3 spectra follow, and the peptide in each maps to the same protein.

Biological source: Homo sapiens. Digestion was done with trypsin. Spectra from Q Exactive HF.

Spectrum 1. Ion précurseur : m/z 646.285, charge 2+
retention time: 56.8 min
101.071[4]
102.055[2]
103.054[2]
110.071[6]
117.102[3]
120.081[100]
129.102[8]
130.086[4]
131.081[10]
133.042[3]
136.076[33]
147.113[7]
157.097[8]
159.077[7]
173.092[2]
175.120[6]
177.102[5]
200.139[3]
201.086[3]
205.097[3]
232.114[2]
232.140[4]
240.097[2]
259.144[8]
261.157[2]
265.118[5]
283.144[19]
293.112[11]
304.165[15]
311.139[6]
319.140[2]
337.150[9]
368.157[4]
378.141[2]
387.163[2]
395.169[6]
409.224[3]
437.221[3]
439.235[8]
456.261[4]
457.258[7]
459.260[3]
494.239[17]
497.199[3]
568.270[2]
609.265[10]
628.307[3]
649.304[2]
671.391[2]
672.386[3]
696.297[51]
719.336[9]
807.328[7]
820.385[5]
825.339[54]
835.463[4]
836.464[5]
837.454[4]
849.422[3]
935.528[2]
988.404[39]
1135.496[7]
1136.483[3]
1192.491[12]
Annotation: 175.120: y_1 +R, 232.140: y_2 +G, 395.169: y_3 +M(+31.99), 494.239: y_4 +V, 609.265: y_5 +D, 696.297: y_6 +S, 825.339: y_7 +E, 988.404: y_8 +Y, 1192.491: y_10 +GF, 157.097: b_2 +VG, 304.165: b_3 +F, 378.141: y_3-NH3, 807.328: y_7-H2O, 129.102: a_2, 177.102: GF-CO internal, 205.097: GF internal, 265.118: YE-CO internal, 283.144: FY-CO internal, 293.112: YE internal, 311.139: FY internal, 368.157: GFY internal, 497.199: GFYE internal, 102.055: immonium E, 120.081: immonium F, 136.076: immonium Y
Leading candidate: VGFYESDVM(+31.99)GR (confidence 90%)

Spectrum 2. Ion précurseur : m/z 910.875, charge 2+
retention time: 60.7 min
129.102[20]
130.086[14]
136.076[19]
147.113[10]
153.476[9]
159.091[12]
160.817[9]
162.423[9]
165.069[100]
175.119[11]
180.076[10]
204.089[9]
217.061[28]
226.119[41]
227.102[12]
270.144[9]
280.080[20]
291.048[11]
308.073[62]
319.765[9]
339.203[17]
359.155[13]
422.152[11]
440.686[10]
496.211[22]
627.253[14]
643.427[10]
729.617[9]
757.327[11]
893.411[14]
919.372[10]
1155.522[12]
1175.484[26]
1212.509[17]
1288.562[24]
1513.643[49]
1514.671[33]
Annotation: 359.155: y_4, 496.211: y_5 +H, 627.253: y_6 +M, 919.372: y_8 +YE, 1175.484: y_10 +QQ, 1288.562: y_11 +L, 757.327: y_13 2+ +PQ, 308.073: b_2 +M(+15.99)C(+57.02), 280.080: a_2, 339.203: PQL internal, 136.076: immonium Y
Leading candidate: M(+15.99)C(+57.02)PQLQQYEMHGPEG (confidence 99%)

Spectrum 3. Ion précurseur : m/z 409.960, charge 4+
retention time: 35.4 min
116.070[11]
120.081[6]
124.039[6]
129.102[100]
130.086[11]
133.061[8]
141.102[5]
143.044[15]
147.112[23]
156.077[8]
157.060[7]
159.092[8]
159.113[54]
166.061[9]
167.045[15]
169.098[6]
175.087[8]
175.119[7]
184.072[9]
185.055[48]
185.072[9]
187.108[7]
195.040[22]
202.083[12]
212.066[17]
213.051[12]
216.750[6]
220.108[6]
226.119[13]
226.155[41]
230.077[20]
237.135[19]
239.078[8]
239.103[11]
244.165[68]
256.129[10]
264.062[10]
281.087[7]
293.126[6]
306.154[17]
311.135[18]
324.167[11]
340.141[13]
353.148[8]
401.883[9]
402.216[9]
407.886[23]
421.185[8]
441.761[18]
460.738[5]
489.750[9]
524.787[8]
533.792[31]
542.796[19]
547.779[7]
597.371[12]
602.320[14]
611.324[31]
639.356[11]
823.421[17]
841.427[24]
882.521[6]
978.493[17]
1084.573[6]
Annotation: 147.112: y_1 +K, 244.165: y_2 +P, 597.371: y_5 +PQK, 882.521: y_7 +ER, 441.761: y_7 2+, 1084.573: y_8 +W(+15.99), 542.796: y_8 2+, 611.324: y_9 2+ +H, 407.886: y_9 3+, 230.077: b_2 +DN, 129.102: y_1-H2O, 130.086: y_1-NH3, 226.155: y_2-H2O, 533.792: y_8-H2O 2+, 602.320: y_9-H2O 2+, 212.066: b_2-H2O, 213.051: b_2-NH3, 202.083: a_2, 306.154: SVH-H2O internal, 324.167: SVH internal, 159.092: immonium W
Leading candidate: DNSVHW(+15.99)ERPQKPK (confidence 90%)

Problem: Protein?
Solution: Alpha-2-macroglobulin (A2M, P01023).

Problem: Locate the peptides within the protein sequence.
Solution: MCPQLQQYEMHGPEG (688-702), VGFYESDVMGR (705-715), DNSVHWERPQKPK (1178-1190).

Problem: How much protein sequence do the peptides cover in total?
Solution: That is 39 of 1474 residues, so 3%.